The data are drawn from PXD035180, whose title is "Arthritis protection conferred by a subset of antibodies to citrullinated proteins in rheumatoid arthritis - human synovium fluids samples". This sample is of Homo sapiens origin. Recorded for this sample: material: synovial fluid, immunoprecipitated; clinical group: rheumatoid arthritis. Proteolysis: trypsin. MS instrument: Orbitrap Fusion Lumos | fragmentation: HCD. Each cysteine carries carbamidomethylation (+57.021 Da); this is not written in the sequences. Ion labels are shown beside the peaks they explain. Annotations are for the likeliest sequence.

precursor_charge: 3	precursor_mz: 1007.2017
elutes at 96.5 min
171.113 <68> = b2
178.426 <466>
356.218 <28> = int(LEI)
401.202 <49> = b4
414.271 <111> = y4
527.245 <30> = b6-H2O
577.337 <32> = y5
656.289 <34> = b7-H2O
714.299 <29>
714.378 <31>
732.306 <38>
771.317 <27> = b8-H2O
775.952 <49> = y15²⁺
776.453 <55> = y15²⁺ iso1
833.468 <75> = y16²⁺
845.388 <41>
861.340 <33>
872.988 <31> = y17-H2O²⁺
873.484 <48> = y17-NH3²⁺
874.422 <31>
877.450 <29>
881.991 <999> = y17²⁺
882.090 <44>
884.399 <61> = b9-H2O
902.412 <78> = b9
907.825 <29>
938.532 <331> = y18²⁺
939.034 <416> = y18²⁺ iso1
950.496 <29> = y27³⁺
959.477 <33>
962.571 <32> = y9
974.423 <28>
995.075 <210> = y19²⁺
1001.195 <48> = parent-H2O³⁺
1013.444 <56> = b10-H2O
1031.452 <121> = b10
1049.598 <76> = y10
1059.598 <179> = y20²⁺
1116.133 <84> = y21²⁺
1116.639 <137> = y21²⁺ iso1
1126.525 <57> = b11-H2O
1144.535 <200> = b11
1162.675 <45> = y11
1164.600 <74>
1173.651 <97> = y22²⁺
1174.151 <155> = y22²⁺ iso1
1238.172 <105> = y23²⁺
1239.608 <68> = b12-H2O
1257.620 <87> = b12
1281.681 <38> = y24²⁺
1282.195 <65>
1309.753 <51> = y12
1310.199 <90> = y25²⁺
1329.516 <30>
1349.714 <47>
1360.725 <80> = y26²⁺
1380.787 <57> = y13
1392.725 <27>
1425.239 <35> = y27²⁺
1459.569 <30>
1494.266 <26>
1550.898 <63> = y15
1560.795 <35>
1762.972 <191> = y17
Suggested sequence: GIETGSEDLEILPN(deam)GLAFISSGLKYPGIK (very strong)
Modifications: deamidation on N14; Share of listed intensity explained: 81%; From protein: Serum paraoxonase/arylesterase 1 (PON1, P27169); Protein positions: 47-75; Organism: Homo sapiens; Observed mass: 3018.583 Da; Residues whose order the peaks leave open: G1-I2, G15-L16, S21-K24, P26-K29